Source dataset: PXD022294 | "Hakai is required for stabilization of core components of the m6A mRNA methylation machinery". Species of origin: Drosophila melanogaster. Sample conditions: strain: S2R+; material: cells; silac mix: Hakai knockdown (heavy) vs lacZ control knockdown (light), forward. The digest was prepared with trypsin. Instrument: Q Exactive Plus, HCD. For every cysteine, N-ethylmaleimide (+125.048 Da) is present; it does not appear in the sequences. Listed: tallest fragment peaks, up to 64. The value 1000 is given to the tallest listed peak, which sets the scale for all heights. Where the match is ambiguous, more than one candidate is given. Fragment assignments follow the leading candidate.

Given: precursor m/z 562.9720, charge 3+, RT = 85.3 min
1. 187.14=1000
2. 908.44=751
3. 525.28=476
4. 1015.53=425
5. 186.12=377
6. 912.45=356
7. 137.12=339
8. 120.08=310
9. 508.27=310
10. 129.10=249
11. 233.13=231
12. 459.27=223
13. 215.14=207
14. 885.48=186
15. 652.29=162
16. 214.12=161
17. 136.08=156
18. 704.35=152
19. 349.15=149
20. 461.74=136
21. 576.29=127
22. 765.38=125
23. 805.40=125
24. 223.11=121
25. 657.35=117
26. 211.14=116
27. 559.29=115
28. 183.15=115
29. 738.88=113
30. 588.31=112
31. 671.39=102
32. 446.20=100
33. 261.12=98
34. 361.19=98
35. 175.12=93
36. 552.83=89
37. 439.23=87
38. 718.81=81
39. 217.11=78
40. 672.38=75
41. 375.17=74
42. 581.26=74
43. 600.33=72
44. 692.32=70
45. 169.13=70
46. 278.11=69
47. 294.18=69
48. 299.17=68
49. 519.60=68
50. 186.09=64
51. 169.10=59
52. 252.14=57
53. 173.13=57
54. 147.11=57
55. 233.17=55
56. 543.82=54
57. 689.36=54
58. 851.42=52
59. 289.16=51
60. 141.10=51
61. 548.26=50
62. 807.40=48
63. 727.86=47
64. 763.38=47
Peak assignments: 175.12 = y1+, 439.23 = y3+, 576.29 = y4+, 704.35 = y5+, 805.40 = y6+, 1015.53 = y8+, 508.27 = y8++, 600.33 = y10++, 657.35 = y11++, 738.88 = y12++, 525.28 = y13+++, 211.14 = b2+, 559.29 = b5+, 672.38 = b6+, 183.15 = a2+, 299.17 = internal NAL, 349.15 = internal YNA, 375.17 = internal PYN, 446.20 = internal PYNA, 136.08 = imm Y
Best candidate: IPYNALPLTQHYTR
How sure: 99%
Molecular formula: C78H119N21O21 | Monoisotopic mass: 1685.8889 Da | Precursor error: +3.1 ppm | Intensity explained: 31% | Observed mass: 1685.894 Da | Order taken from the database: P7-L8, Y12-T13
Looks chimeric with: NVFIAGDDFK (2+), giving 147.11 = y1+, 214.12 = b2+, 294.18 = y2+, 361.19 = b3+, 581.26 = y5+, 652.29 = y6+, 765.38 = y7+, 912.45 = y8+